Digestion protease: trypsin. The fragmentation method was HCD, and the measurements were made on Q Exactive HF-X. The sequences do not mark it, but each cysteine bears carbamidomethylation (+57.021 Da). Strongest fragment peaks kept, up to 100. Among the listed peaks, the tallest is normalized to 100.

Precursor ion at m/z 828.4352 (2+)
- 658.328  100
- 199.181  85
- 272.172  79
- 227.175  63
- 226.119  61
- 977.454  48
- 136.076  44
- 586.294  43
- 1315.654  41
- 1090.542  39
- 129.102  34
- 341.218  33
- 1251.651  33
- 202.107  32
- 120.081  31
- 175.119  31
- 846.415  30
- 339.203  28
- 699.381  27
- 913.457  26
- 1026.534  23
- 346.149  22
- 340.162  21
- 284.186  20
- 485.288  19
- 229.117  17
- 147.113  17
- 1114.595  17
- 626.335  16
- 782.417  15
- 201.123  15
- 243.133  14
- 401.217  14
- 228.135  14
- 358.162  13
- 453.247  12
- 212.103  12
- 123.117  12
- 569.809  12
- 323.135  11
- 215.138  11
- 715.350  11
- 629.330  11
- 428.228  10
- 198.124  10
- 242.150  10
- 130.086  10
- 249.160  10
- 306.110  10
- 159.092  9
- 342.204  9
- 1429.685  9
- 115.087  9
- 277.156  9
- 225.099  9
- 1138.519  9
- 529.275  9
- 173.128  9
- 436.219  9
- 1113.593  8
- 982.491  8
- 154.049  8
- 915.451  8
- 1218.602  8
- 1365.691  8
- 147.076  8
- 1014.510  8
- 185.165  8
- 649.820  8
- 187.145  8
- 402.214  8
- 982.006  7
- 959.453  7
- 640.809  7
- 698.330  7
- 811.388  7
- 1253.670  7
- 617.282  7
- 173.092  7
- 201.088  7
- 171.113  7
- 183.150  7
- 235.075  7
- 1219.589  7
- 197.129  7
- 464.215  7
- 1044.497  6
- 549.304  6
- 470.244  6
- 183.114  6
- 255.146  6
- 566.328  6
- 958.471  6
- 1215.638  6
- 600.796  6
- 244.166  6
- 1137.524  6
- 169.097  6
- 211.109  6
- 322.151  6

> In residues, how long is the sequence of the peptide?
14 amino acid residues.

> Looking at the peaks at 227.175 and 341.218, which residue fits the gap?
The spacing of 114.043 matches asparagine (N), whose residue mass is 114.043.

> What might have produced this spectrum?
LINPQLMM[Oxidation]LGQEPR (secure)

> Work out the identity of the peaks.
{"y1": 175.119, "y2": 272.172, "y3": 401.217, "y4": 529.275, "y5": 586.294, "y6": 699.381, "y7": 846.415, "y8": 977.454, "y9": 1090.542, "y10": 1218.602, "y11": 1315.654, "y11^2+": 658.328, "y12": 1429.685, "y12^2+": 715.350, "b2": 227.175, "b3": 341.218, "b5": 566.328, "y2-NH3": 255.146, "y7-CH4SO": 782.417, "y8-CH4SO": 913.457, "y8-H2O": 959.453, "y9-CH4SO": 1026.534, "y10-H2O^2+": 600.796, "y11-CH4SO": 1251.651, "y11-NH3^2+": 649.820, "y12-CH4SO": 1365.691, "b5-NH3": 549.304, "a2": 199.181, "LG internal": 171.113, "PQ-CO internal": 198.124, "NP internal": 212.103, "PQ internal": 226.119, "IN internal": 228.135, "QL internal": 242.150, "PQL internal": 339.203, "NPQ internal": 340.162, "INPQ internal": 453.247, "PQLM internal": 470.244, "PQLMM[Oxidation] internal": 617.282}